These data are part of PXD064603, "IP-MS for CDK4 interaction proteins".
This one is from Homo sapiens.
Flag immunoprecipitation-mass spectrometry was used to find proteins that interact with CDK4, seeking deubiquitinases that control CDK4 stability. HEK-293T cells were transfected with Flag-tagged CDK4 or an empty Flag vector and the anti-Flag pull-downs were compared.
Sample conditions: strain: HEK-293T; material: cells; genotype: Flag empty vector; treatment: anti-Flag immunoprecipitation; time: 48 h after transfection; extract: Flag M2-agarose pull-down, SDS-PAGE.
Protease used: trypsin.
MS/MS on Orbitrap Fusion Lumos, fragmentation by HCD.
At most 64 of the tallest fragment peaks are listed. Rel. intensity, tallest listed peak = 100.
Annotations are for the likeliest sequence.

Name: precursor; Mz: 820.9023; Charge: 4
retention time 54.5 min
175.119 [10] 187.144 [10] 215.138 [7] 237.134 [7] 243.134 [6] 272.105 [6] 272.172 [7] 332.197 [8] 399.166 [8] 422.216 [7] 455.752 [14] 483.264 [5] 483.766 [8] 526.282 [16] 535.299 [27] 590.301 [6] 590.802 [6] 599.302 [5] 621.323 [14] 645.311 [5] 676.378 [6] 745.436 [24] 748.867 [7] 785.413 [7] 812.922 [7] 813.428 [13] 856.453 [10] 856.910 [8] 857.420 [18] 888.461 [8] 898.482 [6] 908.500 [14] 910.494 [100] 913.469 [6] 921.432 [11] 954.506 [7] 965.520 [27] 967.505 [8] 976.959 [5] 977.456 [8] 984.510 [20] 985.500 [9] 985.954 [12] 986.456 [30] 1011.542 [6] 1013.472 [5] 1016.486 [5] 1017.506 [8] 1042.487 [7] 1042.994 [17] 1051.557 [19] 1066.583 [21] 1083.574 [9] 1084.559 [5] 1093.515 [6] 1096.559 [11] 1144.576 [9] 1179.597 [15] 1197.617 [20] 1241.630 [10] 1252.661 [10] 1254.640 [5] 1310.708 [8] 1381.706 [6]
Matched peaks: [(175.119, "y1"), (676.378, "y5"), (813.428, "y6"), (910.494, "y7"), (455.752, "y7++"), (1066.583, "y9"), (1252.661, "y10"), (1381.706, "y11"), (748.867, "y12++"), (856.910, "y14++"), (921.432, "y15++"), (985.954, "y16++"), (1042.487, "y17++"), (237.134, "b2"), (422.216, "b4"), (535.299, "b5"), (745.436, "b7"), (908.500, "b8"), (965.520, "b9"), (483.264, "b9++"), (1096.559, "b10"), (1197.617, "b11"), (599.302, "b11++"), (1310.708, "b12"), (976.959, "y16-H2O++"), (1179.597, "b11-H2O"), (590.301, "b11-H2O++"), (590.802, "b11-NH3++"), (187.144, "internal TI-CO"), (215.138, "internal TI"), (243.134, "internal IE"), (977.456, "y16-H2O++ iso1"), (1042.994, "y17++ iso1")]
Interpretation: VHGQLPLYGMTIEESEDEWGVPHC[Propionamide]LTLR
Estimated confidence: 0.70
Could also be: none
Measured neutral mass: 3279.580 Da